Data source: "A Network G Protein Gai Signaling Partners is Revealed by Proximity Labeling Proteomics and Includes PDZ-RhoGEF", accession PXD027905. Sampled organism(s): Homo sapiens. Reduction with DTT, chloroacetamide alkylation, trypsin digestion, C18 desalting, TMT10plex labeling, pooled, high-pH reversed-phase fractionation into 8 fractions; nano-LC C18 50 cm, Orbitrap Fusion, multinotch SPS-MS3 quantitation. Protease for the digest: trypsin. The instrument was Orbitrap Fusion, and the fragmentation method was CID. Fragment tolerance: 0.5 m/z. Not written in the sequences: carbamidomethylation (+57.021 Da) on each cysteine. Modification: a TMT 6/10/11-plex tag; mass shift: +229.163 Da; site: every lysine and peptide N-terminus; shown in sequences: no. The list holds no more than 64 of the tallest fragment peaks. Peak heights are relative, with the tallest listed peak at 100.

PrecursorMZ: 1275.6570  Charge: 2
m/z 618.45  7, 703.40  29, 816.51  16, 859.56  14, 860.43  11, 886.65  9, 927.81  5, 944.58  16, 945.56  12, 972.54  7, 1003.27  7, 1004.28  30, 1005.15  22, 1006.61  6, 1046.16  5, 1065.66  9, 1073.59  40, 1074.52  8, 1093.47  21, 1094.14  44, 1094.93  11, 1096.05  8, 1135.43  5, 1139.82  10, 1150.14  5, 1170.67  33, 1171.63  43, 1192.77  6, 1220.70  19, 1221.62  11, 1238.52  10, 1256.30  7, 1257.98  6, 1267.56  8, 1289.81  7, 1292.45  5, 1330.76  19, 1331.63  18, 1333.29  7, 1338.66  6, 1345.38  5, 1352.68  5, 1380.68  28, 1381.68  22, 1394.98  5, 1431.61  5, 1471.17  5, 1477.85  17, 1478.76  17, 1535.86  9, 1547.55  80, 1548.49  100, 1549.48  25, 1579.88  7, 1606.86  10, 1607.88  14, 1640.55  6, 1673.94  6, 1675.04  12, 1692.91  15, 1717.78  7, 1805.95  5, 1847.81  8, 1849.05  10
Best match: IGSSELQEFCPTILQQLDSR
Confidence: confident
Formula: C107[13C]4H181N28[15N]O37S; Error: -0.2 ppm; Explained intensity: 35%; Cleavages seen: 8 of 19; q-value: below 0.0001; Organism: Homo sapiens; Observed mass: 2549.299 Da
Assigned peaks: y_5 618.45 | b_5 703.40 | b_6 816.51 | y_7 859.56 | b_7 944.58 | b_7 M+1 945.56 | y_8 972.54 | y_9 or b_8 1073.59 | y_10 1170.67 | a_9 1192.77 | b_9 1220.70 | b_9 M+1 1221.62 | y_11 1330.76 | y_11 M+1 1331.63 | a_10 1352.68 | b_10 1380.68 | b_10 M+1 1381.68 | y_12 or b_11 1477.85 | y_13 1606.86 | b_13-18 1673.94 | y_14-17 1717.78